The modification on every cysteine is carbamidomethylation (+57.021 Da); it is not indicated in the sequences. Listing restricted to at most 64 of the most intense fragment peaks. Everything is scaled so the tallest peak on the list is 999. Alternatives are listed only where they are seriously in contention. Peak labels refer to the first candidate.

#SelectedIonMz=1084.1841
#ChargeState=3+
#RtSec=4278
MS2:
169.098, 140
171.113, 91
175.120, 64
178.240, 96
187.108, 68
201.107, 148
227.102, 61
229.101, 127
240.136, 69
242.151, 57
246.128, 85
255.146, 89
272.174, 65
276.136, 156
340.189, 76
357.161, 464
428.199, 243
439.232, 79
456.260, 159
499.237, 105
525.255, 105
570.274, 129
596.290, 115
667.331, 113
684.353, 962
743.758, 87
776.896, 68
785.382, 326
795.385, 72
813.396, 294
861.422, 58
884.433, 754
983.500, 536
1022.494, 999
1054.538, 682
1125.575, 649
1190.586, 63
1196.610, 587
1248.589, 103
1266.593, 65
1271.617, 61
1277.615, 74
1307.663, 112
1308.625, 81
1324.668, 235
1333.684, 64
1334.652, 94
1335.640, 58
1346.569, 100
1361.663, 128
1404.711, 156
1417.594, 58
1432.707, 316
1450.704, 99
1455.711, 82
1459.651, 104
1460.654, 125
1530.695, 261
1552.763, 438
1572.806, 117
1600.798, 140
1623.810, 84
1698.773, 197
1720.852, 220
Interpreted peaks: y1 +R (175.120), y2 +P (272.174), y4 +PS (456.260), y6 +PM (684.353), y7 +E (813.396), y8 +A (884.433), y9 +V (983.500), y10 +A (1054.538), y11 +A (1125.575), y12 +A (1196.610), y13 +Q (1324.668), y14 +M (1455.711), y15 +P (1552.763), y16 +A (1623.810), y17 +P (1720.852), b2 +LG (171.113), b3 +A (242.151), b7 (785.382), b12 (1346.569), b13 +L (1459.651), b14 +A (1530.695), b16 +PA (1698.773), y2-NH3 (255.146), y4-NH3 (439.232), y5-NH3 (570.274), y6-NH3 (667.331), y7-H2O (795.385), b10-H3PO4 (1022.494), b12-H3PO4 (1248.589), b13-H3PO4 (1361.663), b14-H3PO4 (1432.707), b16-H3PO4 (1600.798), int. AP (169.098), int. PM-CO (201.107), int. PE (227.102), int. PM (229.101), int. APA (240.136), int. PEL (340.189), int. PMQ (357.161), int. APMQ (428.199), int. PMQAA (499.237), int. PAPMQ (525.255), int. PAPMQA (596.290), b13 iso1 (1460.654)
Peptide: LGAEEERPGT[+79.9663]PELAPAPMQAAAVAEPMPSPR - firm, 99%
PTMs: phosphorylation on T10
Calculated mass: 3249.5200 Da
Mass error: +3.2 ppm
Matched intensity: 86%
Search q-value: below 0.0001
Neutral mass: 3249.530 Da
Stretches of unproven order: L1-G2, E4-R7, P8-E12, P26-M27, P28-S29

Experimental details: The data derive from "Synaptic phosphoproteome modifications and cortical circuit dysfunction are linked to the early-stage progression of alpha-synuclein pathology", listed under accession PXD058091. This sample is of Mus musculus origin. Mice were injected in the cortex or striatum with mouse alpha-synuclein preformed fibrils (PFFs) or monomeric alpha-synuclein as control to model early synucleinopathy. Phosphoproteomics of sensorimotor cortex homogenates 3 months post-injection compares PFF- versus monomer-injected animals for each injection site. Recorded for this sample: strain: C57; material: sensorimotor cortex homogenate; treatment: alpha-synuclein preformed fibrils; time: 3 months post-injection; extract: phosphopeptide enrichment (PolyMAC). Digest: trypsin. Precursors were fragmented using HCD; instrument: Orbitrap Fusion Lumos.